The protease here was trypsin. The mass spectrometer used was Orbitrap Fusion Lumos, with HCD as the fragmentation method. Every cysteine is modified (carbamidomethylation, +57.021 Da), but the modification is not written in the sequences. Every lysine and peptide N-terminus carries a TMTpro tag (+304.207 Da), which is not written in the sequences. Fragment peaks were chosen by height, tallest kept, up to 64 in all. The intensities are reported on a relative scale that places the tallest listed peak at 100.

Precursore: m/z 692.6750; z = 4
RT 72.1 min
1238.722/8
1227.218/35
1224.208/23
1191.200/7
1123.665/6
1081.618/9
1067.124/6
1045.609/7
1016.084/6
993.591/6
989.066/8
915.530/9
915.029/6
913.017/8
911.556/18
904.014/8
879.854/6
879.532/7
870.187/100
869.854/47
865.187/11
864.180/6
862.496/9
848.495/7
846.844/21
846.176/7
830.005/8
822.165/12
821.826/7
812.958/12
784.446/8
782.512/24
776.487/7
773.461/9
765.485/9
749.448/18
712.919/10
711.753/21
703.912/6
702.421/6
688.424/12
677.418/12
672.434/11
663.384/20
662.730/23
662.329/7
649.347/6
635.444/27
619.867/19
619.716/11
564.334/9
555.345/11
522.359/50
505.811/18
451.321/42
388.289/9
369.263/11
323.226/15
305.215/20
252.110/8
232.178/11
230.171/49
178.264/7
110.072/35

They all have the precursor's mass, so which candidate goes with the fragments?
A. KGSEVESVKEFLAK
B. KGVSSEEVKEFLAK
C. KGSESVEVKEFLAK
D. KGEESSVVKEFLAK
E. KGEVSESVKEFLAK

(A)

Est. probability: 99%
Fragment assignments: 522.359 (y2), 451.321 (y1), 635.444 (y3), 782.512 (y4), 662.730 (b10+++), 711.753 (b11+++), 305.215 (tag ion), 663.384 (b7++), 619.867 (b6++), 505.811 (b4++), 749.448 (b12+++), 911.556 (y5), 688.424 (prec-NH3++++), 619.716 (b9+++), 672.434 (y6++), 555.345 (b5++), 369.263 (b1++), 712.919 (b8++), 765.485 (y8++), 1238.722 (b6), 830.005 (y9++), 879.532 (y10++), 1067.124 (b11++), 993.591 (b10++), 1016.084 (y13++), 703.912 (b8-H2O++), 1123.665 (b12++)